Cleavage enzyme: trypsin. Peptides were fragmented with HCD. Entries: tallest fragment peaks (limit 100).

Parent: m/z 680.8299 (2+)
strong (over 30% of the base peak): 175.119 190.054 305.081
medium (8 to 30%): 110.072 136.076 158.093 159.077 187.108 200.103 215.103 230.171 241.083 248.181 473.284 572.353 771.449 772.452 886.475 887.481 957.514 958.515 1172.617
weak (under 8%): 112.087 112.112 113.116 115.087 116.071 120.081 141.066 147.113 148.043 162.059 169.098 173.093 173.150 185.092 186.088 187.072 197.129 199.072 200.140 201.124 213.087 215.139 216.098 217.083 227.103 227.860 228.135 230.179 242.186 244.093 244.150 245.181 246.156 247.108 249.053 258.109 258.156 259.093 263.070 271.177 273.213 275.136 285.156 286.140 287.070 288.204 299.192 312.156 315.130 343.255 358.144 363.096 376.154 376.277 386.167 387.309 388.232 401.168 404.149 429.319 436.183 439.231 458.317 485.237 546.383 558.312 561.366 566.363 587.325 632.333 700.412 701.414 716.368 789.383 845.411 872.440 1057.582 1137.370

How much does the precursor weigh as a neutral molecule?
Neutral mass = 2 × (m/z − 1.00728) = 1359.645 Da.

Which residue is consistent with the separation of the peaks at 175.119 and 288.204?
Measured gap 113.085 versus residue mass 113.084: a match to leucine or isoleucine (L/I).

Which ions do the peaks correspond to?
{"b1": 190.054, "y1": 175.119, "b2": 305.081, "y7": 771.449, "y9": 957.514, "y4": 473.284, "y8": 886.475, "b2-CH4SO": 241.083, "y1-NH3": 158.093, "y5": 572.353, "a3": 376.154, "y2-NH3": 271.177, "b3": 404.149, "QVG internal": 285.156, "immonium R-NH3": 112.087, "y6": 700.412, "DVAD internal": 401.168, "a1": 162.059, "DAQ internal": 315.130, "ADAQ internal": 386.167, "ADA internal": 258.109, "DVA internal": 286.140, "y2": 288.204, "b2-H2O": 287.070}

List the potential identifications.
(ac)-M(ox)DVADAQVGQLR
ID confidence: 99%
Also possible: n/a

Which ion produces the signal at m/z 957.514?
The signal at m/z 957.514 corresponds to y9, namely the last 9 residues (ADAQVGQLR), charge 1+.

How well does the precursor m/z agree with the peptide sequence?
Calculated m/z 680.8299 implies an error of 0.0 ppm.